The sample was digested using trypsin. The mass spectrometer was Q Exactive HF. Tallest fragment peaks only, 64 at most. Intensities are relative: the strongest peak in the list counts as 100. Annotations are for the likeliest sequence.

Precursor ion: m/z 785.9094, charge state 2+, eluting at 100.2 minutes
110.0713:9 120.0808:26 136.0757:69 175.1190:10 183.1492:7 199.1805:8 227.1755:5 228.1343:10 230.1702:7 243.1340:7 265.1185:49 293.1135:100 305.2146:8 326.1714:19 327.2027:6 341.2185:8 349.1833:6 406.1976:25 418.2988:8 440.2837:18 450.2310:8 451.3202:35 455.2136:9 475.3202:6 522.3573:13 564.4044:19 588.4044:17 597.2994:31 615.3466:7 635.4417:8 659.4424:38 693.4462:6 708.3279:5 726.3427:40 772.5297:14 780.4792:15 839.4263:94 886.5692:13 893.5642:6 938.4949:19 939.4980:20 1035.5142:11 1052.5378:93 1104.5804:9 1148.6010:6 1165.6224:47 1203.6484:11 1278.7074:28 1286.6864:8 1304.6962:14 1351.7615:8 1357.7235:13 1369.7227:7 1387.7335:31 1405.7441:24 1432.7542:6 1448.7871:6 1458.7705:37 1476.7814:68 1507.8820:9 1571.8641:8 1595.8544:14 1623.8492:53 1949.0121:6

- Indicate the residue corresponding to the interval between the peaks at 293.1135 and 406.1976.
  The difference is 113.0841, which corresponds to leucine or isoleucine (L/I), residue mass 113.0841.

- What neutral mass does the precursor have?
  1569.804 Da, found by subtracting 1.00728 from the m/z and multiplying the difference by 2.

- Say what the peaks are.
  - b2, 293.1135
- y7, 839.4263
- y9, 1052.5378
- imm Y, 136.0757
- a2, 265.1185
- y10, 1165.6224
- y6, 726.3427
- y5, 597.2994
- y11, 1278.7074
- imm F, 120.0808
- b3, 406.1976
- y8 13C, 939.4980
- y8, 938.4949
- internal LLNV, 440.2837
- y9-NH3, 1035.5142
- y1, 175.1190
- internal LN, 228.1343
- y4, 450.2310
- internal LLN, 341.2185
- internal LL-CO, 199.1805
- internal EL, 243.1340
- internal LNV, 327.2027
- y10-NH3, 1148.6010
- y3, 349.1833
- internal LL, 227.1755
- y6-H2O, 708.3279

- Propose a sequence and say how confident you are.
  1. YELLNVLEFTSSR [very high]